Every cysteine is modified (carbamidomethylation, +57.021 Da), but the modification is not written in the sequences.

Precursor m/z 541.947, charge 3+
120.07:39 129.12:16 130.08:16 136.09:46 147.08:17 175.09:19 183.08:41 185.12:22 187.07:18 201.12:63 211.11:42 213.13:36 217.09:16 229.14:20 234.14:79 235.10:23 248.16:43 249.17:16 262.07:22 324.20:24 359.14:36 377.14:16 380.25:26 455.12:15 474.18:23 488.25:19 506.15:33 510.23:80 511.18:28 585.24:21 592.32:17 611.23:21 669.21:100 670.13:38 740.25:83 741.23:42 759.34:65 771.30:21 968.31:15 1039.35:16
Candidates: {"NFPLLADLAYEETK": 0.99}
Theoretical neutral mass: 1622.8192 Da | Intensity explained: 54% | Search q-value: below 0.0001 | Protein match: Integrator complex subunit 5 (omd, Q9VFS6)
Marked peaks:
147.08 y1
248.16 y2
377.14 y3
506.15 y4
669.21 y5
740.25 y6
968.31 y8
1039.35 y9
262.07 b2
359.14 b3
585.24 b5
771.30 b7
130.08 y1-17
488.25 y4-18
455.12 b4-17
234.14 a2
120.07 imm(F)
136.09 imm(Y)
670.13 y5 iso1
741.23 y6 iso1

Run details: The study's record names Drosophila melanogaster and Homo sapiens. The study identifies INTS13 germline variants in families with an oral-facial-digital ciliopathy and tests how they affect Integrator complex assembly. These runs are affinity pull-downs from nuclear extracts of S2 cells expressing tagged wild-type INTS13, the two patient-derived INTS13 variants, or INTS15, compared with control pull-downs, to identify co-purifying Integrator subunits. Nuclear extracts, anti-FLAG agarose immunoprecipitation, S-Trap digestion with trypsin; nanoLC-MS/MS on C18 PepMap column, Orbitrap Fusion, positive mode top-speed DDA with ion-trap CID MS/MS, label free. Conditions of this sample: strain: S2. Enzyme: trypsin. The data come from Orbitrap Fusion. Fragment tolerance: 0.5 m/z.